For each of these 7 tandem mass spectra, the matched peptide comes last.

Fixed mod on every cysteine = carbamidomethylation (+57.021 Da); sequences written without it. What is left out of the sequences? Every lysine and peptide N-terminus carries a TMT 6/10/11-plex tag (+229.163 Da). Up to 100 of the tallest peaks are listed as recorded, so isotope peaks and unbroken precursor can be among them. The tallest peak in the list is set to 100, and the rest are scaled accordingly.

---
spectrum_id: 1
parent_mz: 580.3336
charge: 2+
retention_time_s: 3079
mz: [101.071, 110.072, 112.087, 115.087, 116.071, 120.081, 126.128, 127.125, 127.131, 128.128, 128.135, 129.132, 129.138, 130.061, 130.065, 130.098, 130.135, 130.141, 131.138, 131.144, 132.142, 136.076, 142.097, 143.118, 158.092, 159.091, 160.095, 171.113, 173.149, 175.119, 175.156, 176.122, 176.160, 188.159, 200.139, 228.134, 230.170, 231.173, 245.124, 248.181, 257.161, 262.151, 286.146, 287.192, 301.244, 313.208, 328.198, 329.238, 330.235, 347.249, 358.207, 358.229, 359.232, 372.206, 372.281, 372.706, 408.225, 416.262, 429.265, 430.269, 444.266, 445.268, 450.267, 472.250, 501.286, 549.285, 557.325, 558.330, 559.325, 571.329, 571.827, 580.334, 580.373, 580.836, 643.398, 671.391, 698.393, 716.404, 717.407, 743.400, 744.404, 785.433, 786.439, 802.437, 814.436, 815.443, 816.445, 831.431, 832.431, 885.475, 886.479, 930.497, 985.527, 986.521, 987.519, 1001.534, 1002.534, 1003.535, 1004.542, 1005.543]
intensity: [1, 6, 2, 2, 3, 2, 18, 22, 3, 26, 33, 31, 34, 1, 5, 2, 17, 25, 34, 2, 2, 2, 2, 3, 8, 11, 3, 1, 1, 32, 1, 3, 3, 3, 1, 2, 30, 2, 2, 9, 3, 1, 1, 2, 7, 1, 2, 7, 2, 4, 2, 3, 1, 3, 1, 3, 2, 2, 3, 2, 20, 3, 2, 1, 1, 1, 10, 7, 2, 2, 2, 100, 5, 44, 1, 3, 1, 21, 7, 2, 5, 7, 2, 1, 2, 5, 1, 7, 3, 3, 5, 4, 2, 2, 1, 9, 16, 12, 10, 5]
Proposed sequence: GAAQWAAVR picked at isotope +1
Conf.: 0.99
Cleavages seen: 8 of 8
Labelled peaks: 175.12 is y1 +R, 416.26 is y4 +AAV, 287.19 is b1 +G, 358.23 is b2 +A, 429.27 is b3 +A, 557.33 is b4 +Q, 743.40 is b5 +W, 814.44 is b6 +A, 885.48 is b7 +A, 158.09 is y1-17, 257.16 is y2-17, 328.20 is y3-17, 330.24 is a2, 101.07 is Q immonium, 112.09 is R-17 immonium, 159.09 is W immonium, 230.17 is tag ion, 126.13 is tag reporter, 127.13 is tag reporter, 127.13 is tag reporter, 128.13 is tag reporter, 128.14 is tag reporter, 129.13 is tag reporter, 129.14 is tag reporter, 130.14 is tag reporter, 130.14 is tag reporter, 131.14 is tag reporter, 131.14 is tag reporter, 132.14 is tag reporter isotope, 160.10 is W immonium isotope, 176.12 is y1 isotope, 231.17 is tag ion isotope, 359.23 is b2 isotope, 430.27 is b3 isotope, 558.33 is b4 isotope, 744.40 is b5 isotope, 815.44 is b6 isotope, 816.45 is b6 2nd isotope, 886.48 is b7 isotope

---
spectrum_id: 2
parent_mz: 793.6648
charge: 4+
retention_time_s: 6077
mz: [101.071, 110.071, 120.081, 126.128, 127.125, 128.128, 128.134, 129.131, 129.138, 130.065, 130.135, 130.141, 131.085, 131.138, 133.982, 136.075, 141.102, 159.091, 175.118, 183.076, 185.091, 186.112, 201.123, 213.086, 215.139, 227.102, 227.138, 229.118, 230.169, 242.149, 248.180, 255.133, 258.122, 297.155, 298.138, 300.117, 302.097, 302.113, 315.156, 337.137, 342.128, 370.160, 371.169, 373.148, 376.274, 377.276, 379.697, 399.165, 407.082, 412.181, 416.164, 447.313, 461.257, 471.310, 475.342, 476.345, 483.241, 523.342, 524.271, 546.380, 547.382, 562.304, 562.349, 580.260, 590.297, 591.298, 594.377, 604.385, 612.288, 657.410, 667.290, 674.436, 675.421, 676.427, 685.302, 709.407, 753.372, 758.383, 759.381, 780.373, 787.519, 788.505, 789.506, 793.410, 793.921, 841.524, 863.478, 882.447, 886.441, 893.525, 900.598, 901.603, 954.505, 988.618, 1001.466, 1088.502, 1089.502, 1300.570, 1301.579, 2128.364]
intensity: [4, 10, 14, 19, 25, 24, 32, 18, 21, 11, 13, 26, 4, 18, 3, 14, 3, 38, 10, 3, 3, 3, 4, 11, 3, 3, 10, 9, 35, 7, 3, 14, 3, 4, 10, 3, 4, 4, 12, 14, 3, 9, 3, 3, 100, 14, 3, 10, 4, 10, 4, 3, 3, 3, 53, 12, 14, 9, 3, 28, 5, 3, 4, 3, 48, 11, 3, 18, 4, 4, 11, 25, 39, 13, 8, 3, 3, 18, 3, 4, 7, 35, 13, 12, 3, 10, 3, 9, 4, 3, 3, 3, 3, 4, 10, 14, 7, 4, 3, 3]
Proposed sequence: SSGEPAQDSPDWLIGEDWALLQAVK picked at isotope +1
Conf.: 0.98
Cleavages seen: 13 of 24
Labelled peaks: 376.27 is y1 +K, 475.34 is y2 +V, 546.38 is y3 +A, 674.44 is y4 +Q, 787.52 is y5 +L, 900.60 is y6 +L, 461.26 is b3 +SSG, 590.30 is b4 +E, 758.38 is b6 +PA, 886.44 is b7 +Q, 1001.47 is b8 +D, 1088.50 is b9 +S, 1300.57 is b11 +PD, 657.41 is y4-17, 562.30 is a4, 793.41 is parent(4+), 185.09 is internal-SP, 213.09 is internal-PD, 227.10 is internal-EP, 242.15 is internal-LQ, 258.12 is internal-WA, 297.16 is internal-PAQ, 298.14 is internal-EPA, 300.12 is internal-DSP, 302.10 is internal-GED, 302.11 is internal-DW, 373.15 is internal-DWA, 399.17 is internal-PDW, 412.18 is internal-PAQD, 101.07 is Q immonium, 159.09 is W immonium, 230.17 is tag ion, 126.13 is tag reporter, 127.13 is tag reporter, 128.13 is tag reporter, 128.13 is tag reporter, 129.13 is tag reporter, 129.14 is tag reporter, 130.14 is tag reporter, 130.14 is tag reporter, 131.14 is tag reporter, 377.28 is y1 isotope, 476.35 is y2 isotope, 547.38 is y3 isotope, 591.30 is b4 isotope, 759.38 is b6 isotope, 901.60 is y6 isotope, 1089.50 is b9 isotope, 1301.58 is b11 isotope

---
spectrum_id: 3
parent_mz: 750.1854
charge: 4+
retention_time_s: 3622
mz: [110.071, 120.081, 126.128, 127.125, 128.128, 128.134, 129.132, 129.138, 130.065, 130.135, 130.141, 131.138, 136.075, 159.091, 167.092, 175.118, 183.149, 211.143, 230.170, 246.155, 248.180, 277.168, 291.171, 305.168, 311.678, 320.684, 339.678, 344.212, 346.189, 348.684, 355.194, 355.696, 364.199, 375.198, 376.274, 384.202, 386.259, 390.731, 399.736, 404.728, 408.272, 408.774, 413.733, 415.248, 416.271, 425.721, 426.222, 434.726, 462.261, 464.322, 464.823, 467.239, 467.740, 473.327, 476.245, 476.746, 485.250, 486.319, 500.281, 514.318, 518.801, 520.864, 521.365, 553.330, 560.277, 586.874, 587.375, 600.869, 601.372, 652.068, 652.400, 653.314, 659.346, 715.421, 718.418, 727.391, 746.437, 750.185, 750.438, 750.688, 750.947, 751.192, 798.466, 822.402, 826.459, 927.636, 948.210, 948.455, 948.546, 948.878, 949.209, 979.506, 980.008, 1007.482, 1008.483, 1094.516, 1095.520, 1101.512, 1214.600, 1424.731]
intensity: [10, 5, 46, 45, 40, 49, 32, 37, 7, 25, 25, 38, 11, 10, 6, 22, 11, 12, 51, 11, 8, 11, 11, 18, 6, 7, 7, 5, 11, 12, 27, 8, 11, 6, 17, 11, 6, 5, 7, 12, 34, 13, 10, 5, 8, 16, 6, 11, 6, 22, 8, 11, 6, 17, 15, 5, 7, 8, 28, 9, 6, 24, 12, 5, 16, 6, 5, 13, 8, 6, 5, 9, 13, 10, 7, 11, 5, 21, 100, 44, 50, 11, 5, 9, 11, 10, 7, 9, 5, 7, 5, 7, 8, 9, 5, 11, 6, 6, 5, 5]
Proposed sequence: LKN[+0.9840]GLSQPSEEEADIPKPK
Conf.: 0.85
Cleavages seen: 6 of 18
Labelled peaks: 376.27 is y1 +K, 473.33 is y2 +P, 927.64 is y4 +PK, 464.32 is y4(2+), 520.86 is y5(2+) +I, 408.27 is b3(2+) +LKN[+0.9840], 600.87 is b7(2+), 979.51 is b14(2+), 750.19 is parent(4+), 230.17 is tag ion, 126.13 is tag reporter, 127.13 is tag reporter, 128.13 is tag reporter, 128.13 is tag reporter, 129.13 is tag reporter, 129.14 is tag reporter, 130.14 is tag reporter, 130.14 is tag reporter, 131.14 is tag reporter, 408.77 is b3(2+) isotope, 464.82 is y4(2+) isotope, 521.37 is y5(2+) isotope, 601.37 is b7(2+) isotope, 980.01 is b14(2+) isotope

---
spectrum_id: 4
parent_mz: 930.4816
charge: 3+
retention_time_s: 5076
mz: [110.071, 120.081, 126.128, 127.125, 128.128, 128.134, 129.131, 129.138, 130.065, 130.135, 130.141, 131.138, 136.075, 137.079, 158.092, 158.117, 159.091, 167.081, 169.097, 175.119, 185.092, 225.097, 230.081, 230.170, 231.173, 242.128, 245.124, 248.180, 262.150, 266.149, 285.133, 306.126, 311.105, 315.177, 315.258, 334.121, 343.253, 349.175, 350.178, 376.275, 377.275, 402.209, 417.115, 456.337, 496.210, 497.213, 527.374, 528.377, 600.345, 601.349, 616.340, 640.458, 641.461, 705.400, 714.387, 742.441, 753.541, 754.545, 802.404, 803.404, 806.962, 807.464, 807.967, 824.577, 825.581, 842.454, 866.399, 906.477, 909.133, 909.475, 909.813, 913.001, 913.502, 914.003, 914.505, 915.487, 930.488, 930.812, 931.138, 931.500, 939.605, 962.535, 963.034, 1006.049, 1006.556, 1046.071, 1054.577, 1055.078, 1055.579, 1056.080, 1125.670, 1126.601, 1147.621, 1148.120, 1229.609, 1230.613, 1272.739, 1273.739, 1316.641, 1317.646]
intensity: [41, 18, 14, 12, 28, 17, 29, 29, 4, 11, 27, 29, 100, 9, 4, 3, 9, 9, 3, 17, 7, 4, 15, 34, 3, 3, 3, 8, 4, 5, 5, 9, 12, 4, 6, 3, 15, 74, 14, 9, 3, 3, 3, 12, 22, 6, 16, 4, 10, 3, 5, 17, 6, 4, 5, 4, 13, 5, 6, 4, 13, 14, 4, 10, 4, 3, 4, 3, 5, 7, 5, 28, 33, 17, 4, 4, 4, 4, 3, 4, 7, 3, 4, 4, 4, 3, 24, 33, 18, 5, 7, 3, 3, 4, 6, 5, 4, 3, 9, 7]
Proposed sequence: LIALLAN[+0.9840]GEFHSGEQLGETLGM[+15.9949]SR
Conf.: 0.99
Cleavages seen: 13 of 23
Labelled peaks: 175.12 is y1 +R, 262.15 is y2 +S, 866.40 is y8, 343.25 is b1 +L, 456.34 is b2 +I, 527.37 is b3 +A, 640.46 is b4 +L, 753.54 is b5 +L, 824.58 is b6 +A, 939.61 is b7 +N[+0.9840], 1125.67 is b9 +GE, 1272.74 is b10 +F, 705.40 is b11(2+) +H, 158.09 is y1-17, 245.12 is y2-17, 402.21 is y4-64, 616.34 is y6-64, 802.40 is y8-64, 915.49 is y9-64, 1229.61 is y12-64, 1316.64 is y13-64, 315.26 is a1, 110.07 is H immonium, 120.08 is F immonium, 230.17 is tag ion, 126.13 is tag reporter, 127.13 is tag reporter, 128.13 is tag reporter, 128.13 is tag reporter, 129.13 is tag reporter, 129.14 is tag reporter, 130.14 is tag reporter, 130.14 is tag reporter, 131.14 is tag reporter, 231.17 is tag ion isotope, 528.38 is b3 isotope, 641.46 is b4 isotope, 754.55 is b5 isotope, 803.40 is y8-64 isotope, 825.58 is b6 isotope, 1230.61 is y12-64 isotope, 1273.74 is b10 isotope, 1317.65 is y13-64 isotope

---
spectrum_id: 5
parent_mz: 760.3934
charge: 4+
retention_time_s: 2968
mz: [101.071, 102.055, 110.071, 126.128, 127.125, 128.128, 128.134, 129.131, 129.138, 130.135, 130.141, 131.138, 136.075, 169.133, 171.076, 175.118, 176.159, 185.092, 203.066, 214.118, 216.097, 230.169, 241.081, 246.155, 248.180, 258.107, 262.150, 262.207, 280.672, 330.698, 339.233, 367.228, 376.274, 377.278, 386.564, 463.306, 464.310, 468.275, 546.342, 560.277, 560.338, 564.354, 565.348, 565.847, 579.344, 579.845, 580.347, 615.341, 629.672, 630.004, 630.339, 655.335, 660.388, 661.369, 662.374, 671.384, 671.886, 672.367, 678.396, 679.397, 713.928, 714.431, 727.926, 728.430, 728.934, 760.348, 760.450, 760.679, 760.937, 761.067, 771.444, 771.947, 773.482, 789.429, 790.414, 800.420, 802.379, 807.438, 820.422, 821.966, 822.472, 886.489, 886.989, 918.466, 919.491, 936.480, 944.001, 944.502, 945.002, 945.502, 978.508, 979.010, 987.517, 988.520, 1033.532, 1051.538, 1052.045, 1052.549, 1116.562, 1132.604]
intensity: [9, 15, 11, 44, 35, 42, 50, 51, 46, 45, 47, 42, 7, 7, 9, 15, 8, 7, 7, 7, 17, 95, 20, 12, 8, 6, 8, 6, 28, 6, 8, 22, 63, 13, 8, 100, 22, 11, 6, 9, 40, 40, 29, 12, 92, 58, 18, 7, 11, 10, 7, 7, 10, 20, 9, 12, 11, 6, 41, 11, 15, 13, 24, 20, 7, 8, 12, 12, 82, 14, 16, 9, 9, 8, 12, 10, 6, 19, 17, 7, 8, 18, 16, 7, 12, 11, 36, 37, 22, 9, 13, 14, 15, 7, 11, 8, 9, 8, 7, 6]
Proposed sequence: HTFGQKPSLSTEDSQEENTSK picked at isotope +1
Conf.: 0.90
Other candidates: HTFGQKPSLSTEDSQ[+0.9840]EENTSK, probability 0.05
Cleavages seen: 19 of 20
Labelled peaks, assuming the first: 376.27 is y1 +K, 463.31 is y2 +S, 564.35 is y3 +T, 678.40 is y4 +N, 807.44 is y5 +E, 936.48 is y6 +E, 367.23 is b1 +H, 468.28 is b2 +T, 615.34 is b3 +F, 672.37 is b4 +G, 800.42 is b5 +Q, 579.34 is b6(2+) +K, 386.56 is b6(3+), 671.38 is b8(2+) +PS, 727.93 is b9(2+) +L, 771.44 is b10(2+) +S, 821.97 is b11(2+) +T, 886.49 is b12(2+) +E, 944.00 is b13(2+) +D, 629.67 is b13(3+), 987.52 is b14(2+) +S, 1051.54 is b15(2+) +Q, 546.34 is y3-18, 660.39 is y4-18, 661.37 is y4-17, 330.70 is y4-18(2+), 789.43 is y5-18, 790.41 is y5-17, 918.47 is y6-18, 978.51 is b14-18(2+), 339.23 is a1, 185.09 is internal-PS, 203.07 is internal-DS, 216.10 is internal-SQ, 258.11 is internal-QE, 101.07 is Q immonium, 102.06 is E immonium, 110.07 is H immonium, 230.17 is tag ion, 126.13 is tag reporter, 127.13 is tag reporter, 128.13 is tag reporter, 128.13 is tag reporter, 129.13 is tag reporter, 129.14 is tag reporter, 130.14 is tag reporter, 130.14 is tag reporter, 131.14 is tag reporter, 377.28 is y1 isotope, 464.31 is y2 isotope, 579.85 is b6(2+) isotope, 580.35 is b6(2+) 2nd isotope, 630.00 is b13(3+) isotope, 630.34 is b13(3+) 2nd isotope, 662.37 is y4-17 isotope, 671.89 is b8(2+) isotope, 679.40 is y4 isotope, 728.43 is b9(2+) isotope, 728.93 is b9(2+) 2nd isotope, 771.95 is b10(2+) isotope, 822.47 is b11(2+) isotope, 886.99 is b12(2+) isotope, 944.50 is b13(2+) isotope, 945.00 is b13(2+) 2nd isotope, 945.50 is b13(2+) 3rd isotope, 979.01 is b14-18(2+) isotope, 1052.05 is b15(2+) isotope, 1052.55 is b15(2+) 2nd isotope

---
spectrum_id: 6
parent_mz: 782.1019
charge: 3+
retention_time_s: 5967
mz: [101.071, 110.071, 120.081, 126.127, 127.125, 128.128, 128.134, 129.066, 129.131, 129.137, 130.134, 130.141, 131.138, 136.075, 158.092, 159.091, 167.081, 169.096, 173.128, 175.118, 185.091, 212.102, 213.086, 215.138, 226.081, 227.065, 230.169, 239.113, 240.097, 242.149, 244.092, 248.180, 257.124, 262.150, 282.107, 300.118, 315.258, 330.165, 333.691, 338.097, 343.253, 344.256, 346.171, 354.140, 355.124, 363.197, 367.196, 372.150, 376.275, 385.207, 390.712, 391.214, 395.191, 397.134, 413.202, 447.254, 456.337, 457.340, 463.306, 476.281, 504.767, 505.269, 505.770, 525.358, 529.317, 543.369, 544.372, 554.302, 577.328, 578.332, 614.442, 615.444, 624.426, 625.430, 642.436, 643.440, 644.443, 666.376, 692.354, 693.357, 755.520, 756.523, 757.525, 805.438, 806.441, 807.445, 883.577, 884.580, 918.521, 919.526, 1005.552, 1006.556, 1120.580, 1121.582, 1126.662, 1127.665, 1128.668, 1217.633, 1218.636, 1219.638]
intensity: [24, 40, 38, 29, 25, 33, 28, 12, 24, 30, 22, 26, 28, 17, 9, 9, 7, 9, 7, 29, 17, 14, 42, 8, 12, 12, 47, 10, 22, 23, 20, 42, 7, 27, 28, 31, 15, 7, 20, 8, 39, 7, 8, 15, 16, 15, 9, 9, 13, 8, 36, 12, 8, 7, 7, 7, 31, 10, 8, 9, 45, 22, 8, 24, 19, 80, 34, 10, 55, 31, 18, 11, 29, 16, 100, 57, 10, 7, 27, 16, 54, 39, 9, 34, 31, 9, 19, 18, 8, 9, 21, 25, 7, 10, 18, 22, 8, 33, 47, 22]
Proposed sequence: LLSVLQQDPDSILDTLTSR picked at isotope +1
Conf.: 0.99
Cleavages seen: 17 of 18
Labelled peaks: 175.12 is y1 +R, 262.15 is y2 +S, 363.20 is y3 +T, 476.28 is y4 +L, 577.33 is y5 +T, 692.35 is y6 +D, 805.44 is y7 +L, 918.52 is y8 +I, 1005.55 is y9 +S, 1120.58 is y10 +D, 1217.63 is y11 +P, 343.25 is b1 +L, 456.34 is b2 +L, 543.37 is b3 +S, 642.44 is b4 +V, 755.52 is b5 +L, 883.58 is b6 +Q, 1126.66 is b8 +QD, 158.09 is y1-17, 346.17 is y3-17, 525.36 is b3-18, 624.43 is b4-18, 315.26 is a1, 614.44 is a4, 185.09 is internal-DP-28, 213.09 is internal-DP, 215.14 is internal-TL, 242.15 is internal-LQ, 244.09 is internal-QD, 257.12 is internal-QQ, 282.11 is internal-PDS-18, 300.12 is internal-PDS, 330.17 is internal-LDT, 372.15 is internal-QQD, 413.20 is internal-PDSI, 101.07 is Q immonium, 230.17 is tag ion, 126.13 is tag reporter, 127.13 is tag reporter, 128.13 is tag reporter, 128.13 is tag reporter, 129.13 is tag reporter, 129.14 is tag reporter, 130.13 is tag reporter, 130.14 is tag reporter, 131.14 is tag reporter, 344.26 is b1 isotope, 457.34 is b2 isotope, 544.37 is b3 isotope, 578.33 is y5 isotope, 615.44 is a4 isotope, 625.43 is b4-18 isotope, 643.44 is b4 isotope, 644.44 is b4 2nd isotope, 693.36 is y6 isotope, 756.52 is b5 isotope, 757.53 is b5 2nd isotope, 806.44 is y7 isotope, 807.45 is y7 2nd isotope, 884.58 is b6 isotope, 919.53 is y8 isotope, 1006.56 is y9 isotope, 1121.58 is y10 isotope, 1127.67 is b8 isotope, 1128.67 is b8 2nd isotope, 1218.64 is y11 isotope, 1219.64 is y11 2nd isotope

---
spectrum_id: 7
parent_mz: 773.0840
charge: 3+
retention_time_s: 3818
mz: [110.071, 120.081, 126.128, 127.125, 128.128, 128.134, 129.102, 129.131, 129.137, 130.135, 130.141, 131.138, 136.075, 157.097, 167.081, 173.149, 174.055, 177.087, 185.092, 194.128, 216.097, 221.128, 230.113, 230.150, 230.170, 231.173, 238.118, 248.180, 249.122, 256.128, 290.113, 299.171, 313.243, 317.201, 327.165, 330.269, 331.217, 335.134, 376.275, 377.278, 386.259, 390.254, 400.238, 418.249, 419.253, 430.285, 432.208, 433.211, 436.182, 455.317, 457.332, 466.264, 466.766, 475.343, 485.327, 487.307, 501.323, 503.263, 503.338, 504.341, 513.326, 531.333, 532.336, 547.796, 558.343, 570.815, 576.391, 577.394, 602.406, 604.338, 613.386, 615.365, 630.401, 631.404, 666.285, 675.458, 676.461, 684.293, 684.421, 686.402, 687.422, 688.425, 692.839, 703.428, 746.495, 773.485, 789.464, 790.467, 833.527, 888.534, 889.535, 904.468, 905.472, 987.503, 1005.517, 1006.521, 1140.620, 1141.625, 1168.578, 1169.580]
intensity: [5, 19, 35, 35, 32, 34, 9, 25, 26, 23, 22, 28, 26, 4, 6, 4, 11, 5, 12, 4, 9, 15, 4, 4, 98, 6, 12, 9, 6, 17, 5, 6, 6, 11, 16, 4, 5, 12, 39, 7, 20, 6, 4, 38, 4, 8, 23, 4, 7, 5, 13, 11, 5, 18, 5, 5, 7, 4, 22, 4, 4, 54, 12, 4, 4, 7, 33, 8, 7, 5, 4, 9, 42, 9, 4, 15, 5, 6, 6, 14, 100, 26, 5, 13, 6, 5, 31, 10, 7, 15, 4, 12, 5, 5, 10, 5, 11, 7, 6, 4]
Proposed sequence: TVAGGAW[+31.9898]TYNTTSAVTVK
Conf.: 0.90
Cleavages seen: 15 of 17
Labelled peaks: 376.28 is y1 +K, 475.34 is y2 +V, 576.39 is y3 +T, 675.46 is y4 +V, 746.50 is y5 +A, 833.53 is y6 +S, 331.22 is b1 +T, 430.29 is b2 +V, 501.32 is b3 +A, 558.34 is b4 +G, 615.37 is b5 +G, 686.40 is b6 +A, 904.47 is b7 +W[+31.9898], 1005.52 is b8 +T, 1168.58 is b9 +Y, 457.33 is y2-18, 987.50 is b8-18, 136.08 is Y immonium, 230.17 is tag ion, 126.13 is tag reporter, 127.13 is tag reporter, 128.13 is tag reporter, 128.13 is tag reporter, 129.13 is tag reporter, 129.14 is tag reporter, 130.14 is tag reporter, 130.14 is tag reporter, 131.14 is tag reporter, 231.17 is tag ion isotope, 377.28 is y1 isotope, 577.39 is y3 isotope, 676.46 is y4 isotope, 905.47 is b7 isotope, 1006.52 is b8 isotope, 1169.58 is b9 isotope

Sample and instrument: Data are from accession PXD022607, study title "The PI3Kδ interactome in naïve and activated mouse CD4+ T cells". Biological source: Mus musculus. Conditions of this sample: material: CD4+ T cell blasts; extract: streptavidin affinity purification; mixed: p110δ-AviTag vs control pull-down, unstimulated vs TCR-stimulated. Proteolytic enzyme: trypsin. The instrument was Q Exactive Plus, and the fragmentation method was HCD.